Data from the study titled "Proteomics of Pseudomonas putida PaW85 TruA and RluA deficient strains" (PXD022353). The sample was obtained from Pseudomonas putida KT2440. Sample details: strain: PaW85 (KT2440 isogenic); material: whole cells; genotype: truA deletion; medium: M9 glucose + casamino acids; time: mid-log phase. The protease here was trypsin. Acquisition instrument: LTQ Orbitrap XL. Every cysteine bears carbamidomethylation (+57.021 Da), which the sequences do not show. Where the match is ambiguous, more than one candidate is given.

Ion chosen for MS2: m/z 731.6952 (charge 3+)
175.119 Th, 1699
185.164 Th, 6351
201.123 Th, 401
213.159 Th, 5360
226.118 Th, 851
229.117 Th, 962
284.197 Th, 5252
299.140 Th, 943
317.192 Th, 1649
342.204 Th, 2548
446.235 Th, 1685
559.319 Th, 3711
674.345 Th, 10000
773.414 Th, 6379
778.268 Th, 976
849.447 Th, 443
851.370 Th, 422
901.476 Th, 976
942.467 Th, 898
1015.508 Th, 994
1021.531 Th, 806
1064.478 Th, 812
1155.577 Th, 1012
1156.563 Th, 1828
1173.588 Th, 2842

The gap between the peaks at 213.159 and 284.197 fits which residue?
The difference is 71.038, which corresponds to alanine (A), residue mass 71.037.

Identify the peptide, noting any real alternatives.
LVAVGCFCIGTNQVDLEAAR (confidence 99%)

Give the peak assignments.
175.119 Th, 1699 y(1)
185.164 Th, 6351 a(2)
201.123 Th, 401 internal DL-CO
213.159 Th, 5360 b(2)
226.118 Th, 851 none
229.117 Th, 962 internal DL
284.197 Th, 5252 b(3)
299.140 Th, 943 none
317.192 Th, 1649 y(3)
342.204 Th, 2548 none
446.235 Th, 1685 y(4)
559.319 Th, 3711 y(5)
674.345 Th, 10000 y(6)
773.414 Th, 6379 y(7)
778.268 Th, 976 none
849.447 Th, 443 none
851.370 Th, 422 none
901.476 Th, 976 y(8)
942.467 Th, 898 none
1015.508 Th, 994 y(9)
1021.531 Th, 806 none
1064.478 Th, 812 none
1155.577 Th, 1012 y(11)-H2O
1156.563 Th, 1828 y(11)-NH3
1173.588 Th, 2842 y(11)

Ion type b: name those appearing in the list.
b2 and b3.